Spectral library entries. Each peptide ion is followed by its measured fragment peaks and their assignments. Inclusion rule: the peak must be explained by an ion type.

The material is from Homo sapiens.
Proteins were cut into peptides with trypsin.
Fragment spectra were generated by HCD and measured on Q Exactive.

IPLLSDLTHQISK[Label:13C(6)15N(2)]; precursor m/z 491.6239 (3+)
101.072 4 imm Q
110.072 26 imm H
137.117 21 y1-H2O
155.127 23 y1
173.129 8 LS-CO internal
183.114 4 LS-H2O internal
183.149 100 a2
199.181 35 LL-CO internal
201.124 11 LS internal
211.145 80 b2
215.140 4 LT internal
224.148 7 y2-H2O
227.176 15 LL internal
239.115 4 TH internal
242.159 29 y2
266.127 4 HQ internal
310.685 12 y5^2+
316.151 9 LSD internal
324.229 13 b3
355.244 6 y3
367.174 5 THQ internal
379.208 5 HQI internal
417.751 4 y7^2+
418.253 4 y7^2+ isotope
453.930 47 y12^3+
466.275 4 y4-NH3
475.263 6 y8^2+
480.255 4 LTHQ internal
483.302 11 y4
509.774 7 y9-H2O^2+
518.779 27 y9^2+
526.285 12 PLLSD internal
566.316 12 y10-H2O^2+
575.322 51 y10^2+
620.363 23 y5
631.869 26 y11^2+
680.391 19 y12^2+
721.410 19 y6
834.493 7 y7
949.512 11 y8
1036.553 39 y9
1149.640 17 y10
Confidence: very high

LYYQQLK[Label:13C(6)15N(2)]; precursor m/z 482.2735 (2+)
101.071 8 imm Q
136.076 100 imm Y
137.116 12 y1-H2O
155.127 17 y1
249.160 53 a2
268.212 6 y2
277.154 7 b2
378.258 7 y3-H2O
379.243 10 y3-NH3
396.270 6 y3
420.189 14 YQQ internal
507.301 8 y4-NH3
524.325 9 y4
687.392 60 y5
850.452 17 y6
Confidence: very high